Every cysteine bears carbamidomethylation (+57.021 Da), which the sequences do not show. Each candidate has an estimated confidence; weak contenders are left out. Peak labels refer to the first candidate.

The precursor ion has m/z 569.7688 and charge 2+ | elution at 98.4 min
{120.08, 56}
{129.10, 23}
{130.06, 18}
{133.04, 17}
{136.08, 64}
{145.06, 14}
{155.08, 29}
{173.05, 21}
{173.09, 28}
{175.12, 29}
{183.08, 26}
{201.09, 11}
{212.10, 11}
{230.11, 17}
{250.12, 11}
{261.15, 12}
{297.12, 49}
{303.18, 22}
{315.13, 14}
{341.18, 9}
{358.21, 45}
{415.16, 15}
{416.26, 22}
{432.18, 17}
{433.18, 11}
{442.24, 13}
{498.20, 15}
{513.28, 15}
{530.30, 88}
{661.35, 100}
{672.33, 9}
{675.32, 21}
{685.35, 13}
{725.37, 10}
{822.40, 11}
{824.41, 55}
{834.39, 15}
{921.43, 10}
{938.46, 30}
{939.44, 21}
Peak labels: y(1)+ +R = 175.12 | y(2)+ +Q = 303.18 | y(3)+ +L = 416.26 | y(4)+ +N = 530.30 | y(5)+ +M = 661.35 | y(6)+ +Y = 824.41 | y(7)+ +N = 938.46 | b(2)+ +EA = 201.09 | b(3)+ +N = 315.13 | y(4)-NH3+ = 513.28 | y(7)-NH3+ = 921.43 | b(2)-H2O+ = 183.08 | b(3)-H2O+ = 297.12 | a(2)+ = 173.09 | imm Y = 136.08
Peptide call: EANYMNLQR
ID confidence: 0.99
Calculated mass: 1137.5237 Da
Explained intensity: 55%
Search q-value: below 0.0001
Source protein: Complement C3 (C3, P01024)
Location: 1177-1185
Species: Homo sapiens
Order taken from the database: E1-A2

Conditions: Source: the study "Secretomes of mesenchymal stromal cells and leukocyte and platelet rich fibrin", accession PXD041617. Material from Homo sapiens was analysed. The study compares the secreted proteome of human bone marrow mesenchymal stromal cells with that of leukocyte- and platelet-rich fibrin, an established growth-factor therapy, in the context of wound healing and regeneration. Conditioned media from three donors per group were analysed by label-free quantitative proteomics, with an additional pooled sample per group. The sample: material: L-PRF conditioned medium; extract: conditioned medium, 3 kDa ultrafiltration. Proteins were proteolysed with trypsin. Tandem mass spectra were obtained on LTQ Orbitrap Elite by means of HCD fragmentation.